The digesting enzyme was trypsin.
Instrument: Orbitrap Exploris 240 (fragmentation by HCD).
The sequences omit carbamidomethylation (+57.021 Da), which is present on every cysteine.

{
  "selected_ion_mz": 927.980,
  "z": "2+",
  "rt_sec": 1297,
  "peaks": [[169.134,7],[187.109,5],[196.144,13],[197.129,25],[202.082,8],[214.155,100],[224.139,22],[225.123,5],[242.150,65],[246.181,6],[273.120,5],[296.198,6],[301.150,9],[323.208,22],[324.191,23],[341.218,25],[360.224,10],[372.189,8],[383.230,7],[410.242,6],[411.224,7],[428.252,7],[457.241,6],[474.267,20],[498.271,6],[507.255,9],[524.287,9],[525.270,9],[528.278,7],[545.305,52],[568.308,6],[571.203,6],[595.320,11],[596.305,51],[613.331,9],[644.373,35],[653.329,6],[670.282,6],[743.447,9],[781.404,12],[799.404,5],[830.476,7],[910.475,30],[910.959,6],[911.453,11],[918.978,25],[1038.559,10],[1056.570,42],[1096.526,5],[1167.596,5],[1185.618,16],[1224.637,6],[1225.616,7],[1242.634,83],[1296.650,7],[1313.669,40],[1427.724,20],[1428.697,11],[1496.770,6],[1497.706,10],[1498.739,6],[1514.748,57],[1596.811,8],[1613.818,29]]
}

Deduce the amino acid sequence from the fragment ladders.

The precursor at m/z 927.980 with charge 2+ has a neutral mass of 1853.945 Da.

y ions read from the C-terminal end; the starting point is water plus a proton (19.018):
y2 246.181: +227.163 = tentatively K + V, order unknown
y3 360.224: +114.043 = N
y4 474.267: +114.043 = N
y5 545.305: +71.038 = A
y6 644.373: +99.068 = V
y7 743.447: +99.074 = V
y8 830.476: +87.029 = S
y10 1056.570: +226.094 = tentatively E + P, order unknown
y11 1185.618: +129.048 = E
y12 1242.634: +57.016 = G
y13 1313.669: +71.035 = A
y14 1427.724: +114.055 = N
y15 1514.748: +87.024 = S
y16 1613.818: +99.070 = V
From the final y ion to the whole peptide (MH+): 241.13 = tentatively L/I + Q, order unknown

Starting from a proton (1.007), the b series reads from the N-terminus:
b2 242.150: +241.143 = tentatively L/I + Q, order unknown
b3 341.218: +99.068 = V
b4 428.252: +87.034 = S
b6 613.331: +185.079 = tentatively A + N, or G + Q, order unknown

Putting the steps together: {241.143}VSNAGE{226.094}SVVANN{227.163}. This is not a full sequence.

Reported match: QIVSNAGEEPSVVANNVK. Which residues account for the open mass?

Gap 241.143 -> QI (241.143)
Gap 226.094 -> EP (226.095)
Gap 227.163 -> VK (227.163)
Calculated mass 1853.948 Da; observed 1853.945 Da.

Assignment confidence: 98%
Annotated peaks:
- 214.16: a2+
- 1242.63: y12+
- 242.15: b2+
- 1514.75: y15+
- 545.31: y5+
- 596.31: b6-NH3+
- 1056.57: y10+
- 1313.67: y13+
- 644.37: y6+
- 1613.82: y16+
- 918.98: precursor-H2O++
- 341.22: b3+
- 324.19: b3-NH3+
- 224.14: b2-H2O+
- 323.21: b3-H2O+
- 1427.72: y14+
- 474.27: y4+
- 1185.62: y11+
- 595.32: b6-H2O+
- 1038.56: y10-H2O+
- 360.22: y3+
- 1497.71: y15-NH3+
- 525.27: b5-NH3+
- 743.45: y7+
- 524.29: b5-H2O+
- 613.33: b6+
- 301.15: internal VSN
- 202.08: internal SN
- 372.19: internal VSNA
- 411.22: b4-NH3+
- 830.48: y8+
- 1225.62: y12-NH3+
- 383.23: internal PSVV
- 528.28: y5-NH3+
- 1296.65: y13-NH3+
- 428.25: b4+
- 410.24: b4-H2O+
- 246.18: y2+
- 653.33: b7-NH3+
- 457.24: y4-NH3+
- 568.31: internal PSVVAN
- 187.11: internal VS
- 225.12: b2-NH3+
- 1167.60: y11-H2O+
- 273.12: internal SNA